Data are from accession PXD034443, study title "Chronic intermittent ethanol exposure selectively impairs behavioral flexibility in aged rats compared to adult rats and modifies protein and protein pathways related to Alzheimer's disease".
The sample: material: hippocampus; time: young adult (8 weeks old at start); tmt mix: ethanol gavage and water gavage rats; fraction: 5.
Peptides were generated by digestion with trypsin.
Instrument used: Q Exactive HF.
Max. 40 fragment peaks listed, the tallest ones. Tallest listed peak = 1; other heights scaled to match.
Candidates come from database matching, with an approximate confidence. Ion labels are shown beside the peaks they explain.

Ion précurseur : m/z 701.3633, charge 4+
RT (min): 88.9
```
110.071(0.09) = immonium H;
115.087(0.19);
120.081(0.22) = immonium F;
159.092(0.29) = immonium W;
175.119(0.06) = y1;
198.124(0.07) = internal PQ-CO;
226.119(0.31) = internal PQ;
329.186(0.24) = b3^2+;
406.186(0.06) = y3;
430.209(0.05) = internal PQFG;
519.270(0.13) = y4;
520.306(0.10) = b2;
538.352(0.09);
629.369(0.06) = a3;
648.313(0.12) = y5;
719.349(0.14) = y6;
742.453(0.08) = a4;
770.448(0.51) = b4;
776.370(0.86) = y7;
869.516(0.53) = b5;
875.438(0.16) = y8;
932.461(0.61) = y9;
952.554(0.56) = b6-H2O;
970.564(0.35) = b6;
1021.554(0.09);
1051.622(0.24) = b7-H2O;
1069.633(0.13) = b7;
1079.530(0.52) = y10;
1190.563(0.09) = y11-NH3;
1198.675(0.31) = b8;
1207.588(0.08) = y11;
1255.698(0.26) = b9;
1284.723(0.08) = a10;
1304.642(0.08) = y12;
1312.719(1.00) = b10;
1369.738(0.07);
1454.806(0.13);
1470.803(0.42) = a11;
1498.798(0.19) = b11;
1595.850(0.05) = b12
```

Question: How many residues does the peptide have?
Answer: 23 residues in total.

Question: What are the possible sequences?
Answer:
- [TMTpro]-TNHLVTVEGGWPQFGVGAEIC[Carbamidomethyl]AR | very strong, 99%

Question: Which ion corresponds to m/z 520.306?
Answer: Ion: b2. m/z: 520.306. Corresponds to the first 2 residues (TN), charge 1+.